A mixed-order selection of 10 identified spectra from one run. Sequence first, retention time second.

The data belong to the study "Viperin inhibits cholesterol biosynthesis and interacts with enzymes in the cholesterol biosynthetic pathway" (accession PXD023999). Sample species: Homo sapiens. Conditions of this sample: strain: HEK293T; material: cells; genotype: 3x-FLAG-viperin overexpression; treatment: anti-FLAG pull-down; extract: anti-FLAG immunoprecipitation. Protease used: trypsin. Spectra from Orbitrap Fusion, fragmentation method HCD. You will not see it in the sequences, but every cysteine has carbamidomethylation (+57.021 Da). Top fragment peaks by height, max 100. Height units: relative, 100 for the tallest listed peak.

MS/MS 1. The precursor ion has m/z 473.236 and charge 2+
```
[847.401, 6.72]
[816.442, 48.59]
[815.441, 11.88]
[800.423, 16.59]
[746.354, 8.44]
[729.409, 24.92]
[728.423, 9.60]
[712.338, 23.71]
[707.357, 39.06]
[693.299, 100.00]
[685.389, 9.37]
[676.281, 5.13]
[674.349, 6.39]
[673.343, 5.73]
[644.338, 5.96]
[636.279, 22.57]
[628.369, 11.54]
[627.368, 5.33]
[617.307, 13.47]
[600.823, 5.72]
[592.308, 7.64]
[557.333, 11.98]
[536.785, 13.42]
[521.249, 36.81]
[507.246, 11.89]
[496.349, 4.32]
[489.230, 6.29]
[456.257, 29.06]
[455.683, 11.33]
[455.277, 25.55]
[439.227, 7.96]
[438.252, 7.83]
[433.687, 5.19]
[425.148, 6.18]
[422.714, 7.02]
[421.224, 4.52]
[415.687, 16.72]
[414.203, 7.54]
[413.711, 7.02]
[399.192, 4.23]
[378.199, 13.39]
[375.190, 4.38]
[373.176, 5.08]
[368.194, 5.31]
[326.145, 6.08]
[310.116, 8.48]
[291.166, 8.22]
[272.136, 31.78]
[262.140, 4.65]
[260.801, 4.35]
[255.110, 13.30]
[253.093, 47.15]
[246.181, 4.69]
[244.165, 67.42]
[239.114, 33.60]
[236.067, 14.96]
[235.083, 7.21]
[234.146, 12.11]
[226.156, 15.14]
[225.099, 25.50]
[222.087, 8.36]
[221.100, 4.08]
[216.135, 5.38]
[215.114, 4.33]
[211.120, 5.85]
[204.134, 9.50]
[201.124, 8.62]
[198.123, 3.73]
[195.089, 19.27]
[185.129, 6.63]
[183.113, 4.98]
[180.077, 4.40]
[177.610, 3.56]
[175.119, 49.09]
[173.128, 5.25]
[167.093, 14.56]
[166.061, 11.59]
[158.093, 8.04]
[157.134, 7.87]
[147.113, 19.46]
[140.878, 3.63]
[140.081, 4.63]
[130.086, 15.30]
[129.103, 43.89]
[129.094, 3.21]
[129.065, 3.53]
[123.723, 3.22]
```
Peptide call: THSIESSGK - 0.99
Matched peaks:
y1-18	129.103
y1-17	130.086
y1	147.113
y2	204.134
a2	211.120
b2	239.114
y3	291.166
b3	326.145
y4	378.199
y8-18^2	413.711
y8-17^2	414.203
b4-18	421.224
y8^2	422.714
b4	439.227
y5-18	489.230
y5	507.246
y7	707.357
Recorded at 25.9 min

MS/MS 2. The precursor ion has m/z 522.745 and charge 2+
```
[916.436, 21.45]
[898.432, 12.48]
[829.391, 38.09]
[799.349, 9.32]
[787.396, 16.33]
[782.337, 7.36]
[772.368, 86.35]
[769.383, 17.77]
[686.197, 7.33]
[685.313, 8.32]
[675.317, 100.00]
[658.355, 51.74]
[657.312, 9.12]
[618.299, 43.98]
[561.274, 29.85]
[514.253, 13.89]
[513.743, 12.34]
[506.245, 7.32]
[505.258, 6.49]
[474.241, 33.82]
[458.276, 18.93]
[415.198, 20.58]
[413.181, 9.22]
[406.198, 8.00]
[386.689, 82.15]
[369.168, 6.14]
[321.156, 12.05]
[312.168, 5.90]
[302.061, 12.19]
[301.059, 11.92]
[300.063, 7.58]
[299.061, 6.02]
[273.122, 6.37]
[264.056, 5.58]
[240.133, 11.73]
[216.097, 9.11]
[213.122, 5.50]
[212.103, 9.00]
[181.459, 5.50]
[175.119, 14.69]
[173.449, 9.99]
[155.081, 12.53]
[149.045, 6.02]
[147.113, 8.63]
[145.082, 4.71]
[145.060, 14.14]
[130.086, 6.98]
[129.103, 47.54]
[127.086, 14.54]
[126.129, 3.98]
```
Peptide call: SGAGPGGSGGGGAR - 0.99
Matched peaks:
internal GP-28	127.086
b2	145.060
internal GP	155.081
y1	175.119
internal GPG	212.103
b3	216.097
b4	273.122
y10^2	386.689
y11-18^2	406.198
internal PGGSGG	413.181
y11^2	415.198
y6	474.241
p-18^2	513.743
y7	561.274
y8	618.299
y9-18	657.312
y9	675.317
y10	772.368
y11	829.391
Likely also present: KEEPSNNVK/2 at m/z 522.77, with y1 147.113, y6 658.355, b6 685.313, y7 787.396, b8 898.432, y8 916.436
Recorded at 24.7 min

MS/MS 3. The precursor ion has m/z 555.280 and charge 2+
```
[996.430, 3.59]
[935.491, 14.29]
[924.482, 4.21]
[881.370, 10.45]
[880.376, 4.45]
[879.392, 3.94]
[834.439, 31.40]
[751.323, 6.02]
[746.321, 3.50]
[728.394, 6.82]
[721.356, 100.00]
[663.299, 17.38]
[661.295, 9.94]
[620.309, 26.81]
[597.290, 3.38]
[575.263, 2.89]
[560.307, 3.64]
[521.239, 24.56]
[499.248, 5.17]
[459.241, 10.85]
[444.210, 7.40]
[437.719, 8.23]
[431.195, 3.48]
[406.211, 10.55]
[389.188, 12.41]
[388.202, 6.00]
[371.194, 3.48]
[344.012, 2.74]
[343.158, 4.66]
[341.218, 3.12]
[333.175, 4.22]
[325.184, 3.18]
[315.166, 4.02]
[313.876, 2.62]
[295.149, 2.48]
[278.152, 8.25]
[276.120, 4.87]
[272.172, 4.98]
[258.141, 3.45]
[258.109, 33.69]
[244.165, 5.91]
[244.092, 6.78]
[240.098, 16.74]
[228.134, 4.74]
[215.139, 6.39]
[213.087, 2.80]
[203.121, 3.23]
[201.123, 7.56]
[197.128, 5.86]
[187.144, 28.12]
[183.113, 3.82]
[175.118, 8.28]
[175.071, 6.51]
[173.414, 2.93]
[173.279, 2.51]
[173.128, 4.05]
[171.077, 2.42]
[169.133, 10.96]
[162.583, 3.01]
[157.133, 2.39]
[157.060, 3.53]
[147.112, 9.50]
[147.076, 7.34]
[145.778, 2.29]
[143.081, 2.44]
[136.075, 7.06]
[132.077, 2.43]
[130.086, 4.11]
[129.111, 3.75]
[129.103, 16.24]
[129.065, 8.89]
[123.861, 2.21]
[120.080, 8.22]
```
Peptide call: SSTITVDQMK - 0.99
Matched peaks:
y1-18	129.103
y1-17	130.086
a2	147.076
y1	147.112
b2-18	157.060
internal TV-28	173.128
b2	175.071
internal TV-18	183.113
internal TI-28	187.144
internal TI-18	197.128
internal TV	201.123
internal TI	215.139
internal DQ	244.092
b3-18	258.109
b3	276.120
y2	278.152
b4-18	371.194
y3-18	388.202
y3-17	389.188
y3	406.211
internal TVDQ	444.210
y8-18^2	459.241
y4	521.239
y5	620.309
y6	721.356
y7	834.439
y8	935.491
Recorded at 59.1 min

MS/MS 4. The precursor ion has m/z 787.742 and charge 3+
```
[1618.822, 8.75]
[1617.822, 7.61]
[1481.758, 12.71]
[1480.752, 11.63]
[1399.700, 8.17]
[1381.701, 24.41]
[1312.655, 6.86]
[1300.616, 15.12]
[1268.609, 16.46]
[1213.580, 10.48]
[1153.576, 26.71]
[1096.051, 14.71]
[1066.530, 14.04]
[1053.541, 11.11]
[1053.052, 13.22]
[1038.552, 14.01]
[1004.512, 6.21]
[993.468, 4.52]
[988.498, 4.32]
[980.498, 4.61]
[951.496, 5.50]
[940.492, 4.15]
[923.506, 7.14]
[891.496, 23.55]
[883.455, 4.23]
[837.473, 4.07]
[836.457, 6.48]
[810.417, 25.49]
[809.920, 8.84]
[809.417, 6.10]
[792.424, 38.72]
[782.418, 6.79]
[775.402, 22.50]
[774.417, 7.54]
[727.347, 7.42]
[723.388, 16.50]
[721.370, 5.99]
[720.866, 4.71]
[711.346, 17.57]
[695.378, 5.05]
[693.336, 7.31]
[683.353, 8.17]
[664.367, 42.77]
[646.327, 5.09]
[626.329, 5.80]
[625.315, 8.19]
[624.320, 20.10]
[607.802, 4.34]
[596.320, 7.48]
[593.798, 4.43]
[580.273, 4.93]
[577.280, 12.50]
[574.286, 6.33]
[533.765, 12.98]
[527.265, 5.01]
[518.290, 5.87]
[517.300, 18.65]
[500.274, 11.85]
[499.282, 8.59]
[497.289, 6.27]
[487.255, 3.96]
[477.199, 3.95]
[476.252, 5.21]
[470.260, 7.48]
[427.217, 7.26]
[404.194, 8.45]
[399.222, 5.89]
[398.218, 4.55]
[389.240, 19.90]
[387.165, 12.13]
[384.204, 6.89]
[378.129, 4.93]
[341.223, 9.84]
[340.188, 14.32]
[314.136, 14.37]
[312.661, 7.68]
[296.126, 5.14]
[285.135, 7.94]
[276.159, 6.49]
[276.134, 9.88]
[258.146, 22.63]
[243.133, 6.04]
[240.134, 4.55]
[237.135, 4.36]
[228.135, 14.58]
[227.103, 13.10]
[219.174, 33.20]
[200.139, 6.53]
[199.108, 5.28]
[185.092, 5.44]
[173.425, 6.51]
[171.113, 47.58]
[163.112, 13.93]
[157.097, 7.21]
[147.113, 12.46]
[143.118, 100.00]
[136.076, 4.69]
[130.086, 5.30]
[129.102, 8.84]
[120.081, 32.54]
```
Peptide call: AVSPELFHVIDDFVQFQLEK - 0.99
Matched peaks:
immonium F	120.081
y1-18	129.102
y1-17	130.086
a2	143.118
y1	147.113
internal SP-28	157.097
b2	171.113
internal SP	185.092
internal PE-28	199.108
internal VQ-28	200.139
internal PE	227.103
internal VQ	228.135
internal HV	237.135
b3-18	240.134
internal EL	243.133
b3	258.146
internal QF	276.134
y2	276.159
internal FH	285.135
internal SPE-18	296.126
internal SPE	314.136
internal PEL	340.188
internal DDF	378.129
internal FHV	384.204
y3	389.240
internal LFH	398.218
internal QFQ	404.194
internal SPEL	427.217
internal DDFV	477.199
internal PELF	487.255
internal LFHV	497.289
y4-18	499.282
y4-17	500.274
y4	517.300
internal ELFH	527.265
y5	664.367
internal PELFHV	723.388
y6-18	774.417
y6-17	775.402
y6	792.424
y13^2	809.417
y13^2+i	809.920
y7	891.496
y8	1038.552
y18^2	1096.051
y9	1153.576
y10	1268.609
y11	1381.701
y12	1480.752
y12+i	1481.758
y13	1617.822
y13+i	1618.822
Recorded at 143.0 min

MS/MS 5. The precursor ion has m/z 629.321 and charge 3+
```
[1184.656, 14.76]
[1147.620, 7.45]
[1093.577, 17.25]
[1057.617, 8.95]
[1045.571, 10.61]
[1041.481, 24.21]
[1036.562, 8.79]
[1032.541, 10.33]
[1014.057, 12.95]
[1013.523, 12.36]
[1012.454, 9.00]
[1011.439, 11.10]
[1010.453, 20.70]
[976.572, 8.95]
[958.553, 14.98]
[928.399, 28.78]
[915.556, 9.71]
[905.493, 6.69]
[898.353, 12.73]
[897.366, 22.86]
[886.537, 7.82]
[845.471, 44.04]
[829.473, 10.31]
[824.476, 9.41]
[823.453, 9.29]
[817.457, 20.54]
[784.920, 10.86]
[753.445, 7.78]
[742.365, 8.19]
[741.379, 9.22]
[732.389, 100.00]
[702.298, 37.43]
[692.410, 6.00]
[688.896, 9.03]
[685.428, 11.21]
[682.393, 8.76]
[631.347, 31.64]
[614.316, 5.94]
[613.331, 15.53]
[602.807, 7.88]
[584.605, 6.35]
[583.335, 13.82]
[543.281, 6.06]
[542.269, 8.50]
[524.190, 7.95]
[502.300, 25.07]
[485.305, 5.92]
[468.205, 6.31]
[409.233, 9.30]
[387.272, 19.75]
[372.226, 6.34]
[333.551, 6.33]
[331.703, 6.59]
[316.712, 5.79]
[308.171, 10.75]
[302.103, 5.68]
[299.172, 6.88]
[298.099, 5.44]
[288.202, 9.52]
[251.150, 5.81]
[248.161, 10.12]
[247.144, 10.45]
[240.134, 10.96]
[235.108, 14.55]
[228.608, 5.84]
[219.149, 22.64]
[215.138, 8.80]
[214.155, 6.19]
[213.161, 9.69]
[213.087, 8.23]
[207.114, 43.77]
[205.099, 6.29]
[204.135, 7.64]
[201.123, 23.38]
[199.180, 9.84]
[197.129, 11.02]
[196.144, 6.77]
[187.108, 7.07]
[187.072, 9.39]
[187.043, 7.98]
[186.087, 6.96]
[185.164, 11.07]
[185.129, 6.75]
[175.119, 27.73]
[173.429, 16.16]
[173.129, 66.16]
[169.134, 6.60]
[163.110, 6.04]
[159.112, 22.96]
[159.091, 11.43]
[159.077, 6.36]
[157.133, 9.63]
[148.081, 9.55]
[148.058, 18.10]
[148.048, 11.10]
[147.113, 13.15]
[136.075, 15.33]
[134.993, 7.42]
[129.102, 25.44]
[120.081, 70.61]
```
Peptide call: SFVAHCPELLTEDVIR - 0.99
Matched peaks:
immonium F	120.081
y1	175.119
a2	207.114
b2	235.108
y2	288.202
internal VAH	308.171
y3	387.272
internal VAHC	468.205
y4	502.300
internal HCPE	524.190
b5	542.269
y5-18	613.331
y5-17	614.316
y5	631.347
b6	702.298
y6	732.389
y12^2	741.379
y7	845.471
b8	928.399
y8	958.553
b9	1041.481
y10	1184.656
Recorded at 104.0 min

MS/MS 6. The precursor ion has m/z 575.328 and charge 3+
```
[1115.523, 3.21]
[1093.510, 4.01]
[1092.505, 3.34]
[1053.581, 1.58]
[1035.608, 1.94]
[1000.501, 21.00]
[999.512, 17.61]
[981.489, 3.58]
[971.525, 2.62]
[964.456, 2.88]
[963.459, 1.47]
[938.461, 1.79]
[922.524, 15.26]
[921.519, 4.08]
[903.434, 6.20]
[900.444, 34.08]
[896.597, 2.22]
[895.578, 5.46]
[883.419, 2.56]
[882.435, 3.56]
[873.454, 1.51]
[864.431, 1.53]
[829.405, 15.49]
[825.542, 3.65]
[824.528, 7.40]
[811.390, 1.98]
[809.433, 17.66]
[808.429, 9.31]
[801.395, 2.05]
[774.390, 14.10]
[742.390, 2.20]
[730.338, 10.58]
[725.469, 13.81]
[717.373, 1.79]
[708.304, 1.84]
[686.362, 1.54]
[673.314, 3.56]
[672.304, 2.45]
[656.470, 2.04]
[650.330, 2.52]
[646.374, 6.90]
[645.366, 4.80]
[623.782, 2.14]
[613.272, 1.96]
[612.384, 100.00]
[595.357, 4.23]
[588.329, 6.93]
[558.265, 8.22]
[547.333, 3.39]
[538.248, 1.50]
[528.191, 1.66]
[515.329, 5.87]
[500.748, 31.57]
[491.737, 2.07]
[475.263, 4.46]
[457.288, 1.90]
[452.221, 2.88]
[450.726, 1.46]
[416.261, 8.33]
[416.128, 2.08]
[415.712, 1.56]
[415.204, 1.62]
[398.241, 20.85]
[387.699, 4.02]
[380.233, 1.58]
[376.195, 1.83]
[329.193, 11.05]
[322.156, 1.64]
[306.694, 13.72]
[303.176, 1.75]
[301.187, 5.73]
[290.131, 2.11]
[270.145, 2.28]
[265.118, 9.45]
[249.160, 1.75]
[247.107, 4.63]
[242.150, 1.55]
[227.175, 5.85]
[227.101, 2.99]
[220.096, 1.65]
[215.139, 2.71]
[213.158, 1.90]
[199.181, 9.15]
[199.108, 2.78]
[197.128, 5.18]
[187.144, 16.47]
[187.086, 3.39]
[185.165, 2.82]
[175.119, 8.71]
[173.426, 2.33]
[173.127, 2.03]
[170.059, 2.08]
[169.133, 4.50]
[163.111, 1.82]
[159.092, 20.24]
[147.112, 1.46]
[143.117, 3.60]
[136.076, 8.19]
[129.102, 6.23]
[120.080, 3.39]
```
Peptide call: KEQTADGVAVIPVLQR - 0.99
Matched peaks:
internal PV-28	169.133
y1	175.119
internal VI-28	185.165
internal PV	197.128
internal VI	213.158
internal LQ	242.150
y2	303.176
y5^2	306.694
b8^2	415.204
y3	416.261
b9^2	450.726
y4	515.329
y5-17	595.357
y5	612.384
b6	673.314
y6	725.469
b7	730.338
b8-18	811.390
y7	824.528
b8	829.405
b9-18	882.435
b9-17	883.419
y8	895.578
b9	900.444
b10-18	981.489
b10	999.512
Likely also present: EYWMDPEGEMKPGR/3 at m/z 575.59, with y3 329.193, y4 457.288, y5 588.329, y6 717.373, y7 774.390, y8 903.434
Recorded at 89.4 min

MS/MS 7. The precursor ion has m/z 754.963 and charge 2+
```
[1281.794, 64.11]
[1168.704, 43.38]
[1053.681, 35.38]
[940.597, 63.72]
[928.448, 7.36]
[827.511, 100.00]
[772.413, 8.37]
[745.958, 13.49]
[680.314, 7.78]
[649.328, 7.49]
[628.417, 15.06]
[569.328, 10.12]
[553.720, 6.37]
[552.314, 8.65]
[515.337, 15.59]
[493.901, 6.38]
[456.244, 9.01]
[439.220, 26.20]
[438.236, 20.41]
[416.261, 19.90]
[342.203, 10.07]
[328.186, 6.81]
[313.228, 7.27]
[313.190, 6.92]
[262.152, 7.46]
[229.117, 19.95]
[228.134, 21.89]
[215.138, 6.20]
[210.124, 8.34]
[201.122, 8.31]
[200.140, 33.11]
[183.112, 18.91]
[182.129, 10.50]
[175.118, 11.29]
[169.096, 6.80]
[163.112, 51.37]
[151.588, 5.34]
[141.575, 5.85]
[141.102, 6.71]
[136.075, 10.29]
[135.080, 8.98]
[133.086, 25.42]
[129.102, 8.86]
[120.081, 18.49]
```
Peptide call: QVLDLLAQLVQLR - 0.99
Matched peaks:
y1	175.118
a2	200.140
internal LD-28	201.122
b2-18	210.124
b2	228.134
internal LD	229.117
internal LAQ	313.190
a3	313.228
internal VLD	328.186
internal LDL	342.203
y3	416.261
b4-18	438.236
b4-17	439.220
b4	456.244
y4	515.337
b5	569.328
y5	628.417
p-18^2	745.958
y7	827.511
y8	940.597
y9	1053.681
y10	1168.704
y11	1281.794
Recorded at 146.3 min

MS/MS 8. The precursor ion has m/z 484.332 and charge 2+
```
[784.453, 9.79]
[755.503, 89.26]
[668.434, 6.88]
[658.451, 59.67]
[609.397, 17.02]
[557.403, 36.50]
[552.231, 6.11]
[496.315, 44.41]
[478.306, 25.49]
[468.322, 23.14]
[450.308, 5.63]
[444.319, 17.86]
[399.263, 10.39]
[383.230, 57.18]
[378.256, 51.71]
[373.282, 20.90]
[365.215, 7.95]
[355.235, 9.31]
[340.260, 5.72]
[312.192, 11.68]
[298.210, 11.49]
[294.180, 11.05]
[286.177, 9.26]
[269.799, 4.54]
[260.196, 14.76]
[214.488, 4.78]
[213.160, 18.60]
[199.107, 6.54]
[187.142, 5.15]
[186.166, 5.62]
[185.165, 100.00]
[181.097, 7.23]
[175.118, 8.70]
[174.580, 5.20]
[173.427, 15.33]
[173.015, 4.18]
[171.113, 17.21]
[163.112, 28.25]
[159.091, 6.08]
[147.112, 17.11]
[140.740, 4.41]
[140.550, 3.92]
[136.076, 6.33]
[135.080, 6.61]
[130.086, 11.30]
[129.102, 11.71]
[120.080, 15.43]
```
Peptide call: VIPTLALLK - 0.99
Matched peaks:
y1-18	129.102
y1-17	130.086
y1	147.112
internal PT-28	171.113
internal PT-18	181.097
a2	185.165
a2+i	186.166
internal PT	199.107
b2	213.160
y2	260.196
internal TLA	286.177
internal IPT-18	294.180
internal LAL	298.210
internal IPT	312.192
y3	373.282
y7^2	378.256
internal PTLA	383.230
internal TLAL	399.263
y4	444.319
internal PTLAL	496.315
y5	557.403
internal PTLALL	609.397
y6	658.451
y7	755.503
Recorded at 114.8 min

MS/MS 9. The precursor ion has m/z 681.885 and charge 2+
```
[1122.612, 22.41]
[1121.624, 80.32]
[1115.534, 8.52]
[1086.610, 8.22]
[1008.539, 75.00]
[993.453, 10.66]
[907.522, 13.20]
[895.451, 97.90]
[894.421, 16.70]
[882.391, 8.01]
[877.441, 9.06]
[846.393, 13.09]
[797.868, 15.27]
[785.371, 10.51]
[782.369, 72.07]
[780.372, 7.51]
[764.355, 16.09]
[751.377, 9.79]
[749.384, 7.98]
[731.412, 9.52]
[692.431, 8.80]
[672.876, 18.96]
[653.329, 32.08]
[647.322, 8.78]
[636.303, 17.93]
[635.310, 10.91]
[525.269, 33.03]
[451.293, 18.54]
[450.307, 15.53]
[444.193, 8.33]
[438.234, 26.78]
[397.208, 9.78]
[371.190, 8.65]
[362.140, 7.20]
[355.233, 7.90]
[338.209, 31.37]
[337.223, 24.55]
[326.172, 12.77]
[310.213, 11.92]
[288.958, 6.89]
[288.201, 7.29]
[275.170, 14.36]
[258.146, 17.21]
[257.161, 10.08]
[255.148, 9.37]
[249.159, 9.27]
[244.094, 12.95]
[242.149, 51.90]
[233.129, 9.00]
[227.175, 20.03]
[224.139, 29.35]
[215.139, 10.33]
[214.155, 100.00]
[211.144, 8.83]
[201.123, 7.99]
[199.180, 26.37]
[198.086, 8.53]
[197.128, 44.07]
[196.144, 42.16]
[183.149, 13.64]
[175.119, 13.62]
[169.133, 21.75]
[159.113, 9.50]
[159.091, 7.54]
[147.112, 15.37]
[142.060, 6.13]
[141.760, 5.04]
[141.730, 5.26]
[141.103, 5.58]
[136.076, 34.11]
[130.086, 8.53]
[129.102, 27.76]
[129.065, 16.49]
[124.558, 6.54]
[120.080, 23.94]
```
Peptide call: QIILLEQSYQK - 0.99
Matched peaks:
y1-18	129.102
y1-17	130.086
immonium Y	136.076
y1	147.112
internal II-28	199.180
a2	214.155
b2-18	224.139
internal II	227.175
b2	242.149
y2-18	257.161
y2-17	258.146
y2	275.170
b3-18	337.223
b3-17	338.209
b3	355.233
internal LEQ	371.190
y3	438.234
b4-18	450.307
b4-17	451.293
y4	525.269
y5-18	635.310
y5-17	636.303
y5	653.329
p-18^2	672.876
b6-18	692.431
y6-18	764.355
y6	782.369
y7-18	877.441
y7	895.451
b8-18	907.522
y8	1008.539
y9	1121.624
Recorded at 94.1 min

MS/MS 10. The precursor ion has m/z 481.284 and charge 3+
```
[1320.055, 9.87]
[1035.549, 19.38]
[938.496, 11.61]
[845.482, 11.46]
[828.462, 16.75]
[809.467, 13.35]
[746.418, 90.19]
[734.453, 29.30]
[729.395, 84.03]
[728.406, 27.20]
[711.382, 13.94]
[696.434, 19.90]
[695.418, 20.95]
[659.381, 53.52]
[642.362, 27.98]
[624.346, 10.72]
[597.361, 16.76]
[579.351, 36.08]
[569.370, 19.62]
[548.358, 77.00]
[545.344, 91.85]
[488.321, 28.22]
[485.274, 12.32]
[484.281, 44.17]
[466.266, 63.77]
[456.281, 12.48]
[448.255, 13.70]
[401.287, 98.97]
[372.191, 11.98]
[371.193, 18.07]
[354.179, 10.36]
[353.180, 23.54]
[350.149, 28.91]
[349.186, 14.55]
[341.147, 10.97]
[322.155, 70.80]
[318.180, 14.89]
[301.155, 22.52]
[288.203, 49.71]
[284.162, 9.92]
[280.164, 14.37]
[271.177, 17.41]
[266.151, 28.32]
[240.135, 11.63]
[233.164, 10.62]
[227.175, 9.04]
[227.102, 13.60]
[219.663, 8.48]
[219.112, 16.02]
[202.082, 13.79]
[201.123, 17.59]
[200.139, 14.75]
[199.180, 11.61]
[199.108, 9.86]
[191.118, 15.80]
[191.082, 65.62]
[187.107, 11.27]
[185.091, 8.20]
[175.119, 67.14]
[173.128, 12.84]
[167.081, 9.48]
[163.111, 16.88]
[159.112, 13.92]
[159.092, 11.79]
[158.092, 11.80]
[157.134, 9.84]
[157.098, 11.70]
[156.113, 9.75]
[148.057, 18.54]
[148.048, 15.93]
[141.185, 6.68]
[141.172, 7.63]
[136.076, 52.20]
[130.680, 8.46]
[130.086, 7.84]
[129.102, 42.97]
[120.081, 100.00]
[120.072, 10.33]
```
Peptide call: LPSVSIVSNGSLIR - 0.99
Matched peaks:
internal PS-28	157.098
y1-17	158.092
internal SV-28	159.112
internal PS-18	167.081
internal SI-28	173.128
y1	175.119
internal PS	185.091
internal SV	187.107
internal LI-28	199.180
internal SI	201.123
internal SN	202.082
internal LI	227.175
internal PSV-18	266.151
y2-17	271.177
b3-18	280.164
internal PSV	284.162
y2	288.203
internal PSVS	371.193
internal NGSL	372.191
y3	401.287
a5	456.281
b5-18	466.266
b5	484.281
y4	488.321
y5	545.344
a6	569.370
b6-18	579.351
b6	597.361
y6-17	642.362
y6	659.381
b7	696.434
y7-18	728.406
y7-17	729.395
y7	746.418
y8-17	828.462
y8	845.482
Recorded at 112.0 min